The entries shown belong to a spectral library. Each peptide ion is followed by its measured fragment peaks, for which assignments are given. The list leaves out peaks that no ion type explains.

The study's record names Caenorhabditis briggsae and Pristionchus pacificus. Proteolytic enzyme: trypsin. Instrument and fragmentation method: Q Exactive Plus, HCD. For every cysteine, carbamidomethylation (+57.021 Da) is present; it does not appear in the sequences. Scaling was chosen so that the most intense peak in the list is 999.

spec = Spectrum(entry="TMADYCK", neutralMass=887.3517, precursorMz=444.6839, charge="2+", peaks={74.061: (310, "a1"), 84.082: (95, "K-NH3 immonium"), 104.053: (144, "M immonium"), 129.102: (164, "y1-H2O"), 130.087: (26, "y1-NH3"), 133.043: (59, "C(cam) immonium"), 136.076: (76, "Y immonium"), 147.113: (85, "y1"), 205.101: (999, "a2"), 233.096: (247, "b2"), 289.134: (22, "y2-H2O"), 307.144: (222, "y2"), 324.101: (29, "int YC"), 350.134: (38, "int ADY"), 470.207: (199, "y3"), 585.235: (116, "y4"), 656.271: (772, "y5"), 787.312: (78, "y6")})
Estimated confidence: very strong